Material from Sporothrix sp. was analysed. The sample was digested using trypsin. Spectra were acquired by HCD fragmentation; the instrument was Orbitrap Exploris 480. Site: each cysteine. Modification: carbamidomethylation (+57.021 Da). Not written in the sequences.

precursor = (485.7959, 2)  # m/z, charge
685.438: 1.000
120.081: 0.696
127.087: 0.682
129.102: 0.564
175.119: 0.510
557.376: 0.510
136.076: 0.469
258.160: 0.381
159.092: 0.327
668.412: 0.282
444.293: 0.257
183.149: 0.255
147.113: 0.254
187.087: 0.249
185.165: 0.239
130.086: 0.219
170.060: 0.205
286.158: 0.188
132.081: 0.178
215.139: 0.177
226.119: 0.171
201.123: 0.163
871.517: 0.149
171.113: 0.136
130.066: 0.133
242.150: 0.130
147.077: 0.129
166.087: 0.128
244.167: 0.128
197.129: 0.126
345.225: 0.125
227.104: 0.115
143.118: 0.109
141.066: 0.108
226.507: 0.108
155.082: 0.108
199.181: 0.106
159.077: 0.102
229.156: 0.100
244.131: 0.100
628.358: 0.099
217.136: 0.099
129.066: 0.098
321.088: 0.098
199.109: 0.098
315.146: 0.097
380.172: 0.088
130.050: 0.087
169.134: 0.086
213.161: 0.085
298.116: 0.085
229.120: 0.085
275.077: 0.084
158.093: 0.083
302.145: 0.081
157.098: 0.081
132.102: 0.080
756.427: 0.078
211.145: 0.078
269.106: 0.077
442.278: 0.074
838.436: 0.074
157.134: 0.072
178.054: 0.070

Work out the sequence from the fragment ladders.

The precursor has m/z 485.7959 and charge 2+, which gives a neutral mass of 969.577 Da.

The y series is read from the C-terminus and starts from water plus a proton (19.018):
y1 175.119: +156.101 = R
y3 345.225: +170.106 = a gap consistent with A + V, or G + L/I
y4 444.293: +99.068 = V
y5 557.376: +113.083 = L/I
y6 685.438: +128.062 = Q
y7 871.517: +186.079 = W
From: last y ion; to: whole peptide (MH+); difference: 99.07 = V

What the steps support is VWQLV{170.106}R; they leave the rest open. Each L may be isoleucine.

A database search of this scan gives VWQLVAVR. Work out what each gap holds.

170.106 = AV (calculated 170.106)
The whole peptide comes to 969.576 Da, against 969.577 measured.

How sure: 99%
Explained peaks:
685.438,y6
175.119,y1
557.376,y5
258.160,a2
159.092,W immonium
668.412,y6-NH3
444.293,y4
286.158,b2
871.517,y7
345.225,y3
158.093,y1-NH3